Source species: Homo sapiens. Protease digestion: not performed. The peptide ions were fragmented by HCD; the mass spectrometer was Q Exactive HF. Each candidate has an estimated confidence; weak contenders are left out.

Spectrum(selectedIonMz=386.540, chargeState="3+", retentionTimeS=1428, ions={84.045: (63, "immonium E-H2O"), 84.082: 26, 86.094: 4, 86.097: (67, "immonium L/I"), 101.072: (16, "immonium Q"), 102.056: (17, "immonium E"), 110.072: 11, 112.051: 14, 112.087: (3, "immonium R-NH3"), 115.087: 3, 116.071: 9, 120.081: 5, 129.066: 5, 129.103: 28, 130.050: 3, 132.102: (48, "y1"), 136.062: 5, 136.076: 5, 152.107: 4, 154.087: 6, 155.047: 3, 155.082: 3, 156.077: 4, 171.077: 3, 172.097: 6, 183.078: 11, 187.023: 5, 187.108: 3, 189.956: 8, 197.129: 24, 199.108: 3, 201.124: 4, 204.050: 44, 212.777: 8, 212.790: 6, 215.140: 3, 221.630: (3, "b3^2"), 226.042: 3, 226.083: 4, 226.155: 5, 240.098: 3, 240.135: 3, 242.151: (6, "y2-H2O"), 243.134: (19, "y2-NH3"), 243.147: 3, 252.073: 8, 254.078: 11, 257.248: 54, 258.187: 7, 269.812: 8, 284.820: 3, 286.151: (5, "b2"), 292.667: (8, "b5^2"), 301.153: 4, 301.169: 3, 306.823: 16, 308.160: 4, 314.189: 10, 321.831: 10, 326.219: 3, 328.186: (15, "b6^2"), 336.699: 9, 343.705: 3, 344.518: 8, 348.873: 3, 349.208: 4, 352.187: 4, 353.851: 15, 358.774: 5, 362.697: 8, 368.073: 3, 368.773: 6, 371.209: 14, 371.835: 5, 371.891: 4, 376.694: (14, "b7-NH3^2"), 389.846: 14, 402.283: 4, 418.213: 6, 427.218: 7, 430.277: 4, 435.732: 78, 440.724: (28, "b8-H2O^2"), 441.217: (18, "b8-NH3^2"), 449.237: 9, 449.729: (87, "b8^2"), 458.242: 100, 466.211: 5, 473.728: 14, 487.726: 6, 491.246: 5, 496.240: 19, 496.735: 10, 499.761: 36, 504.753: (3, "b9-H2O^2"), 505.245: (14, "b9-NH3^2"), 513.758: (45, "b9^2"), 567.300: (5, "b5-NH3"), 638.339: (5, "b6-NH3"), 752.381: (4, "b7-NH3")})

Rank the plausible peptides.
RERAAANEQL
Match confidence: 99%
Competing matches: -

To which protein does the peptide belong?
MICOS complex subunit MIC19 (CHCHD3, Q9NX63), residues 93 to 102.